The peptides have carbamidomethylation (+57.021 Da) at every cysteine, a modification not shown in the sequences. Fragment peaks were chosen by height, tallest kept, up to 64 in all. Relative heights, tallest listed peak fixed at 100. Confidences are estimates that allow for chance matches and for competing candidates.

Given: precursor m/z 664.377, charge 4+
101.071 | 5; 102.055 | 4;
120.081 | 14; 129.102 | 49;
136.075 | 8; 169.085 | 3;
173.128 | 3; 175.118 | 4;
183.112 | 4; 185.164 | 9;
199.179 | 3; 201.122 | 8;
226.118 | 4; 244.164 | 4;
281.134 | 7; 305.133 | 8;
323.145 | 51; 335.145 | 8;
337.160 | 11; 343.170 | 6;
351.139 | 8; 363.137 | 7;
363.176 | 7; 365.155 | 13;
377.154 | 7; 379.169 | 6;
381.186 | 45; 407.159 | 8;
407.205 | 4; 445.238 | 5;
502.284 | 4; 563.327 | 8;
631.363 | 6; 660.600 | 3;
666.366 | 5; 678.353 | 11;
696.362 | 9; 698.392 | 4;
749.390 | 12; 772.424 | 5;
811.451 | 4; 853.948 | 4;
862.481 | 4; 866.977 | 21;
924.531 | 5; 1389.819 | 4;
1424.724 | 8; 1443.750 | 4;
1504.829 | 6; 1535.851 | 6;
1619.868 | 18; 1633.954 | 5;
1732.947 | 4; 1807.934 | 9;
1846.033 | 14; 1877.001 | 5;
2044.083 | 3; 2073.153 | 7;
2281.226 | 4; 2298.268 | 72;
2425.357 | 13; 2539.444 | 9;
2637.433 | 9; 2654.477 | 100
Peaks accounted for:
175.118	y1 +R
563.327	y5
678.353	y6 +D
749.390	y7 +A
862.481	y8 +L
631.363	y12^2+
1389.819	y13 +K
1504.829	y14 +D
502.284	y14^3+
1619.868	y15 +D
1732.947	y16 +I
866.977	y16^2+
1846.033	y17 +L
2073.153	y19 +NL
2298.268	y21 +PQ
2539.444	y23 +LK
696.362	b6
2281.226	y21-NH3
201.122	a2
2654.477	precursor
101.071	Q immonium
120.081	F immonium
Likeliest peptide: DLKPQNLLIDDKGTIKLADFGLAR
Conf.: 99%
Modified residues: none
Monoisotopic mass: 2653.4803 Da
Share of listed intensity explained: 47%
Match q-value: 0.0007
Residues whose order the peaks leave open: L2-K3, P4-Q5, G13-K16, F20-A23

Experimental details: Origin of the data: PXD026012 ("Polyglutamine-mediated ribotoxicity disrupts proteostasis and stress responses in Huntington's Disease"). Organisms in this study: Homo sapiens and Mus musculus. Enzyme used for proteolysis: trypsin. Fragment m/z values are singly charged equivalents where a charge could be assigned, and as recorded otherwise.